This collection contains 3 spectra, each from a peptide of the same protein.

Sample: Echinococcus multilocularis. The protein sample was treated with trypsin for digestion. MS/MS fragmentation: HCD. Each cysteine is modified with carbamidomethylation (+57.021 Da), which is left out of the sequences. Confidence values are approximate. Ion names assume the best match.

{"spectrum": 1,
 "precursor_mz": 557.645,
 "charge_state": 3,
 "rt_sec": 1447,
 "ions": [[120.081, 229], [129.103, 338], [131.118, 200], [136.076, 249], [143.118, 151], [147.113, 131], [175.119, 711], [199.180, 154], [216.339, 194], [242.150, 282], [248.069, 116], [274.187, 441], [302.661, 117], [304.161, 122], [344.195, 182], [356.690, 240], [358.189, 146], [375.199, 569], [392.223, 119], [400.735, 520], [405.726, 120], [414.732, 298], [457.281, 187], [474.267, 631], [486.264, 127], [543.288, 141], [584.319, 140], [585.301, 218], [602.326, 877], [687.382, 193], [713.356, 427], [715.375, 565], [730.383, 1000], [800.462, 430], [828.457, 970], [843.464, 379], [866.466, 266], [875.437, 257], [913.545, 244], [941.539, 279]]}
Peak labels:
175.119 y(1)+ +R
304.161 y(2)+ +E
375.199 y(3)+ +A
474.267 y(4)+ +V
602.326 y(5)+ +Q
730.383 y(6)+ +Q
843.464 y(7)+ +L
543.288 b(4)+
715.375 b(6)+ +TA
358.189 b(6)++
828.457 b(7)+ +L
414.732 b(7)++
941.539 b(8)+ +L
584.319 y(5)-H2O+
585.301 y(5)-NH3+
713.356 y(6)-NH3+
356.690 y(6)-H2O++
405.726 b(7)-H2O++
687.382 a(6)+
800.462 a(7)+
913.545 a(8)+
242.150 int(LQ)
Ranked matches: {"KREETALLQQVAER": "99%"}

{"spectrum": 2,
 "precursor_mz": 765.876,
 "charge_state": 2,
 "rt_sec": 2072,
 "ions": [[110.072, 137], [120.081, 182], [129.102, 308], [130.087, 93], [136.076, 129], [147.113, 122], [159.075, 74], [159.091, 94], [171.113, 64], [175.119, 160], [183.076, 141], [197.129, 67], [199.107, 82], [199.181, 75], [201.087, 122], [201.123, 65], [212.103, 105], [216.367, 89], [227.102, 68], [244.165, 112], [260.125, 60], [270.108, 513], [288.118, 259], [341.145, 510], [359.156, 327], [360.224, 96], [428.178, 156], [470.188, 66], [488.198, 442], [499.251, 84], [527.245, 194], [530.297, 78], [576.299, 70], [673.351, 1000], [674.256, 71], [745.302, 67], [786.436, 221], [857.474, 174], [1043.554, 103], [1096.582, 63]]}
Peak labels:
147.113 y(1)+ +K
360.224 y(3)+ +NV
576.299 y(5)+ +SE
673.351 y(6)+ +P
786.436 y(7)+ +I
857.474 y(8)+ +A
1043.554 y(9)+ +W
201.087 b(2)+ +[Acetyl]-SA
288.118 b(3)+ +S
359.156 b(4)+ +A
488.198 b(5)+ +E
129.102 y(1)-H2O+
130.087 y(1)-NH3+
183.076 b(2)-H2O+
270.108 b(3)-H2O+
341.145 b(4)-H2O+
470.188 b(5)-H2O+
260.125 a(3)+
159.075 int(AS)
428.178 int(PSEN)
527.245 int(PSENV)
159.091 imm. W
Ranked matches: {"[Acetyl]-SASAEWAIPSENVK": "99%"}

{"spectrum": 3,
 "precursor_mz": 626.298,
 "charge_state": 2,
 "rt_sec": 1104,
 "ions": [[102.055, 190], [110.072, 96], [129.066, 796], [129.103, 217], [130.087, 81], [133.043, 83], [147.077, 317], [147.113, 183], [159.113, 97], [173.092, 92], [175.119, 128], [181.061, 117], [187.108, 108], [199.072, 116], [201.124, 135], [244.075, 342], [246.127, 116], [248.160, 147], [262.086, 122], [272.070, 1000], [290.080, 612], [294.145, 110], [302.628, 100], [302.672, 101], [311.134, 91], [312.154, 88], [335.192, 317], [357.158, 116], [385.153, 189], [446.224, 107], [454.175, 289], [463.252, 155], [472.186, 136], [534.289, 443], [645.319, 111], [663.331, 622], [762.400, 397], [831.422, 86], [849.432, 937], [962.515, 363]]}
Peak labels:
147.113 y(1)+ +K
248.160 y(2)+ +T
335.192 y(3)+ +S
463.252 y(4)+ +Q
534.289 y(5)+ +A
663.331 y(6)+ +E
762.400 y(7)+ +V
849.432 y(8)+ +S
962.515 y(9)+ +L
290.080 b(2)+ +EC
129.103 y(1)-H2O+
130.087 y(1)-NH3+
446.224 y(4)-NH3+
645.319 y(6)-H2O+
831.422 y(8)-H2O+
272.070 b(2)-H2O+
385.153 b(3)-H2O+
472.186 b(4)-H2O+
102.055 a(1)+
262.086 a(2)+
159.113 int(SV-CO)
187.108 int(SV)
201.124 int(LS)
133.043 imm. C(cam)
Ranked matches: {"ECLSVEAQSTK": "99%"}

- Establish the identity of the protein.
  Epidermal growth factor receptor substrate (A0A068Y125).

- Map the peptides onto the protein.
  SASAEWAIPSENVK (2-15), ECLSVEAQSTK (273-283), KREETALLQQVAER (383-396).

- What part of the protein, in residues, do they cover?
  39/749 residues (5%).